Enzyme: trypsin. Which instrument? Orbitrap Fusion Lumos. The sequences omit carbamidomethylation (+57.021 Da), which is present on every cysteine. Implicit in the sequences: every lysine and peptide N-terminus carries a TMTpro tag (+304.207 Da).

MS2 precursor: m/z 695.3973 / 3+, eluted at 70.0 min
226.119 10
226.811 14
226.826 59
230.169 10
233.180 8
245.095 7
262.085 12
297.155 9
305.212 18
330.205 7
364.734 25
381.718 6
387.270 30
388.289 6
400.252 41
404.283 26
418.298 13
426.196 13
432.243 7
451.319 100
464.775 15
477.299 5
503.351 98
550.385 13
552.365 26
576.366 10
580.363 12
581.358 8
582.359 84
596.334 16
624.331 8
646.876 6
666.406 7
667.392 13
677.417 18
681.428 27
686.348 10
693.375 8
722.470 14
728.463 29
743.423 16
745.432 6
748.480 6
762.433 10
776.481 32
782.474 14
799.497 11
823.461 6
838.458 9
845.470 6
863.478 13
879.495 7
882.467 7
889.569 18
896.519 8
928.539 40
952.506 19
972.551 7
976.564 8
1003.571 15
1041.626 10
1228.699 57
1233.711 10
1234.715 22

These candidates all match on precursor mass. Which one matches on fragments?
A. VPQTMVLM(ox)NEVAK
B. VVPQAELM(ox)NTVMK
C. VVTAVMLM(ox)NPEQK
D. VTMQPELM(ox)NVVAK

Result: B, VVPQAELM(ox)NTVMK.

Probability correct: 99%
Fragment matches: int PQA at 297.16 | tag ion at 305.21 | b1 at 404.28 | int PQAE at 426.20 | y1 at 451.32 | b2 at 503.35 | y2 at 582.36 | y3 at 681.43 | b4 at 728.46 | y4 at 782.47 | b5 at 799.50 | y5-17 at 879.50 | y5 at 896.52 | b6 at 928.54 | b7 at 1041.63
Looks chimeric with: ITTGVLLNEDGSQK/3 at m/z 695.07, with y3 at 666.41 | b4 at 677.42 | b5 at 776.48 | y5 at 838.46 | b6 at 889.57